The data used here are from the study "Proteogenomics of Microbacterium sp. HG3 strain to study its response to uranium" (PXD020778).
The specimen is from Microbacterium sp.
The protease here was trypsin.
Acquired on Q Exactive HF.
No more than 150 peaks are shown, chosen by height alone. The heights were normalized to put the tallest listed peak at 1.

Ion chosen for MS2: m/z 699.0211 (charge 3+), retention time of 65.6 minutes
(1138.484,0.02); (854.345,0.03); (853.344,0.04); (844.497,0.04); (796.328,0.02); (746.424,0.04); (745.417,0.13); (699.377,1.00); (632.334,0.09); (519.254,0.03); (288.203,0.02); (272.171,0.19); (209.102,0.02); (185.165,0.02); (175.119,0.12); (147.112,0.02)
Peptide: AHDEANSAGIGDLVLINETR
Estimated probability: 90%
Chemical formula: C87H143N27O33
Calculated mass: 2094.0342 Da
Error: +3.5 ppm
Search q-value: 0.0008
Neutral mass: 2094.041 Da
Identified fragments:
745.417: y6
175.119: y1
632.334: y5
746.424: y6+i
853.344: b9
844.497: y7
854.345: b9+i
519.254: y4
796.328: b8
1138.484: b12
209.102: b2